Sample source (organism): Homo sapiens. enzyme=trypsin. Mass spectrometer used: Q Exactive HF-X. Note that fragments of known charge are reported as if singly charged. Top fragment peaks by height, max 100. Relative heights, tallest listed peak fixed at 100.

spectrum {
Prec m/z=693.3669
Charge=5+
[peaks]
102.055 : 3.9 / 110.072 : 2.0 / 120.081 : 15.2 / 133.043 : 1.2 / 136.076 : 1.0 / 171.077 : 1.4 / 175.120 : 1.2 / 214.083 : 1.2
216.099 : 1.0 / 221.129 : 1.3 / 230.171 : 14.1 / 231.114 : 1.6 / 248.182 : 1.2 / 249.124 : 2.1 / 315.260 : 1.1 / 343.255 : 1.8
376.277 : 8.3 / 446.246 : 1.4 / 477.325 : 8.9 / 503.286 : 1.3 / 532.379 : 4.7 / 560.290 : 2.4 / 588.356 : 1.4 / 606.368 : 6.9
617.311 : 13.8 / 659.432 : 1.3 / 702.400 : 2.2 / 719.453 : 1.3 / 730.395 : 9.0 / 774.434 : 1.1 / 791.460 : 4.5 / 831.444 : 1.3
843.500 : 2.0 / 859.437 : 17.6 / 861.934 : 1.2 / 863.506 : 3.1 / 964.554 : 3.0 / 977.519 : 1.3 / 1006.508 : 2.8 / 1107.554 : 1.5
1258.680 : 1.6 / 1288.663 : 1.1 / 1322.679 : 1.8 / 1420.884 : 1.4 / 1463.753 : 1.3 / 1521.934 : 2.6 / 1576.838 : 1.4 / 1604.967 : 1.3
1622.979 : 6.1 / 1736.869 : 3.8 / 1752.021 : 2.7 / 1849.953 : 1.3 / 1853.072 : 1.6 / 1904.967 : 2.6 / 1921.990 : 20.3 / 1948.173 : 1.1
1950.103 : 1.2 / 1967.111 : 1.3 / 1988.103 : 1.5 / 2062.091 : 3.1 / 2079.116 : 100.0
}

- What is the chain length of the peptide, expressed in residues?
  Length: 27 residues.

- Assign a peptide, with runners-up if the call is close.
  (+229.16)-SENGLEFTSSGSANTETTK(+229.16)VTGSLETK(+229.16) - high

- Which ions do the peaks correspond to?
  b6 at 859.437, F immonium at 120.081, cleaved tag at 230.171, b4 at 617.311, b5 at 730.395, y2 at 477.325, y1 at 376.277, y3 at 606.368, y11 at 1622.979, E immonium at 102.055, y6 at 863.506, y7 at 964.554, b7 at 1006.508, y12 at 1752.021, y10 at 1521.934, b3 at 560.290, a5 at 702.400, y13 at 1853.072, b8 at 1107.554, y9 at 1420.884, b2 at 446.246, y3-H2O at 588.356, a6 at 831.444, y4 at 719.453, y11-H2O at 1604.967, y14 at 1967.111, TTK(+229.16)V internal at 659.432, y14-NH3 at 1950.103, GSA internal at 216.099